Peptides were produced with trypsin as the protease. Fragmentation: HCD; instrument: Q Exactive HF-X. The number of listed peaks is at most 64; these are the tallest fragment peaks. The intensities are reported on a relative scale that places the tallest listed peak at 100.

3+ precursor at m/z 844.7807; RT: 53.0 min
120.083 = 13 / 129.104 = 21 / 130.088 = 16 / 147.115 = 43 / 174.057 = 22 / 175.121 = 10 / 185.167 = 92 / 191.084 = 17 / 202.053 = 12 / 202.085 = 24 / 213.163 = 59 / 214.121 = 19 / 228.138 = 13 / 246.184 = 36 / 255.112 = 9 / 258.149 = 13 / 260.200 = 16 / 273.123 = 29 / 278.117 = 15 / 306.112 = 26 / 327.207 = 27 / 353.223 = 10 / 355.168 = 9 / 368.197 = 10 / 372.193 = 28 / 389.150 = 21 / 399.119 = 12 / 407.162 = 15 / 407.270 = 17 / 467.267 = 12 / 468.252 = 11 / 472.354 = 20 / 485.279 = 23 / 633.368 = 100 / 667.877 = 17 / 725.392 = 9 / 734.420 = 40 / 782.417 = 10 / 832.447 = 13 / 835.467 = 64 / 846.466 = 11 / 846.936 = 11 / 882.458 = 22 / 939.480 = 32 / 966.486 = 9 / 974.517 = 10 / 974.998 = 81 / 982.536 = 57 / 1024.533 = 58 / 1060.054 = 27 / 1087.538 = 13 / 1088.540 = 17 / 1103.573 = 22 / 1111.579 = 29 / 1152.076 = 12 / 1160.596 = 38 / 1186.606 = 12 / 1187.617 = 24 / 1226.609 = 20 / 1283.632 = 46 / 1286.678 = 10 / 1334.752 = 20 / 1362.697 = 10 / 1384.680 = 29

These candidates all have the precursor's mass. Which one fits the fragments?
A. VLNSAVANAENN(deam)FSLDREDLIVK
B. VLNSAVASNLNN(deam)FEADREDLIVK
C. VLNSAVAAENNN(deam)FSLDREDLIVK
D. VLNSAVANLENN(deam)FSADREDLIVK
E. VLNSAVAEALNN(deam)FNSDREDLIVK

A; VLNSAVANAENN(deam)FSLDREDLIVK. Matched b and y ions per candidate: 19 for A, 14 for B, 17 for C, 14 for D and 13 for E.

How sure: 0.95
Ions assigned:
a2 185.17
y17++ 975.00
b2 213.16
y18++ 1024.53
y1 147.12
y21++ 1160.60
y2 246.18
y16++ 939.48
NSA internal 273.12
NSAV internal 372.19
y19++ 1060.05
b3 327.21
NS internal 202.09
b5 485.28
y20++ 1103.57
y15++ 882.46
y1-H2O 129.10
y11 1334.75
y4 472.35
y11++ 667.88
y1-NH3 130.09
LN internal 228.14
SAV internal 258.15
b20++ 1087.54
immonium F 120.08
y21-NH3++ 1152.08
b5-H2O 467.27
b5-NH3 468.25
y14++ 846.94
y13++ 782.42
y17-NH3++ 966.49
y12++ 725.39
NSA-H2O internal 255.11